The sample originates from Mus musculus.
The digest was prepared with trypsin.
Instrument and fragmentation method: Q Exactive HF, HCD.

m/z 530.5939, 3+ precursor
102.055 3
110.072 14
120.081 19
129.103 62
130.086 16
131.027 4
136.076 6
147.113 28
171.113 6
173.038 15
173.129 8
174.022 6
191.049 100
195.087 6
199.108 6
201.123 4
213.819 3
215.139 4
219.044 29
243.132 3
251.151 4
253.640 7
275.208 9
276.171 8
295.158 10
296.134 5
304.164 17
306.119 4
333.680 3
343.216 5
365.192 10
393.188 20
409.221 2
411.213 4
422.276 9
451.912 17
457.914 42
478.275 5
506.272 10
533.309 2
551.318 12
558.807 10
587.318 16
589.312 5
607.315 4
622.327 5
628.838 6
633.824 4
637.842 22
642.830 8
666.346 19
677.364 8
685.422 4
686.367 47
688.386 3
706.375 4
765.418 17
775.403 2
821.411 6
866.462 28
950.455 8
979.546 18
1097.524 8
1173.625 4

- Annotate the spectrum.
  102.055  E immonium
110.072  H immonium
120.081  F immonium
129.103  y_1-18
130.086  y_1-17
147.113  y_1
171.113  internal PT-28
173.129  internal TV-28
191.049  a_2
195.087  internal GH
199.108  internal PT
201.123  internal TV
215.139  internal LT
219.044  b_2
251.151  internal HL
275.208  y_2
276.171  internal FK
296.134  internal TGH
306.119  b_6^2
333.680  y_5^2
393.188  internal PTGH
409.221  internal TGHL
422.276  y_3
457.914  y_12^3
506.272  internal PTGHL
533.309  y_4-18
551.318  y_4
558.807  y_9^2
587.318  y_10^2
628.838  y_11-18^2
637.842  y_11^2
666.346  y_5
677.364  y_12-18^2
686.367  y_12^2
765.418  y_6
866.462  y_7
979.546  y_8
1173.625  y_10

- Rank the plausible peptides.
  DCPTGHLTVDEFKK 0.99